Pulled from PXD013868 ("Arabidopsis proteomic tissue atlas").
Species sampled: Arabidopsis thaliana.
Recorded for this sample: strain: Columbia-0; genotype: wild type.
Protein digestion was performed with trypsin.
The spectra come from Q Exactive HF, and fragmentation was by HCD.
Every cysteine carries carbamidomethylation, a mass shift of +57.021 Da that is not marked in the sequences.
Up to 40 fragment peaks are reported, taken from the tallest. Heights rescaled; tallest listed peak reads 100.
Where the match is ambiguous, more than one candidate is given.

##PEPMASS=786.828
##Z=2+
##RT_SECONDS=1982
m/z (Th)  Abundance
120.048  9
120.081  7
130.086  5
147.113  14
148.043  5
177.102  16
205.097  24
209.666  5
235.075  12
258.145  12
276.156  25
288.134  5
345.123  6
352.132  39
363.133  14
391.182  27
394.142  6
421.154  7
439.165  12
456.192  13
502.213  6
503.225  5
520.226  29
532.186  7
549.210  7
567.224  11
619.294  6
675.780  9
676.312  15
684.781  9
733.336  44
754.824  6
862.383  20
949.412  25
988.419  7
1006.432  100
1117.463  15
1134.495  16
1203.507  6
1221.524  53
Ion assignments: 120.081 Imm-F, 130.086 y1-NH3, 147.113 y1, 177.102 a2, 205.097 b2, 235.075 internal-M[+15.9949]S, 258.145 y2-H2O, 276.156 y2, 288.134 b3-CH4SO, 345.123 internal-M[+15.9949]SQ-H2O, 352.132 b3, 363.133 internal-M[+15.9949]SQ, 391.182 y3, 421.154 b4-H2O, 439.165 b4, 502.213 y4-H2O, 503.225 b5-CH4SO, 520.226 y4, 549.210 b5-H2O, 567.224 b5, 619.294 y5, 675.780 y13-H2O 2+, 676.312 y6, 684.781 y13 2+, 733.336 y7, 754.824 prec-CH4SO 2+, 862.383 y8, 949.412 y9, 988.419 y10-H2O, 1006.432 y10, 1117.463 y11-NH3, 1134.495 y11, 1203.507 y12-H2O, 1221.524 y12
Proposed sequence: GFM[+15.9949]SQGSEGGVEDEK [0.99]
Mods: oxidation on M3 | Molecular formula: C63H97N17O28S | Calculated mass: 1571.6410 Da | Matched intensity: 93% | Backbone bonds with an ion: 13 of 14 | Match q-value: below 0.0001 | Residues whose order the peaks leave open: G1-F2